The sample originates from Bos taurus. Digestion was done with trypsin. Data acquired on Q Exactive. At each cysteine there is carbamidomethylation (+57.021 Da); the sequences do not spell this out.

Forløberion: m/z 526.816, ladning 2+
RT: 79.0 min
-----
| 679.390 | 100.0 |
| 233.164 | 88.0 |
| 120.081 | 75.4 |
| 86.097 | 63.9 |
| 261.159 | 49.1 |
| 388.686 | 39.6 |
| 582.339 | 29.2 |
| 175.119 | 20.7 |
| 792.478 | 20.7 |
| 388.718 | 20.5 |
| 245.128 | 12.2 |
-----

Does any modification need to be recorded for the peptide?
No reportable modification.

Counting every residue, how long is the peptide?
It has 8 residues.

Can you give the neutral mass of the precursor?
Mass (neutral) 1051.617 Da, computed as (m/z − 1.00728) × 2.

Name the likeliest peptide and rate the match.
FLLPFIFR [99%]

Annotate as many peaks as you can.
175.119 y1; 582.339 y4; 679.390 y5; 792.478 y6; 261.159 b2; 233.164 a2; 245.128 internal PF; 86.097 Imm-L/I; 120.081 Imm-F

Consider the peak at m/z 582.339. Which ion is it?
The peak at m/z 582.339 is y4: the last 4 residues (FIFR), charge 1+.

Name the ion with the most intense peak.
The annotation at m/z 679.390 is y5, which stands for the last 5 residues (PFIFR), charge 1+.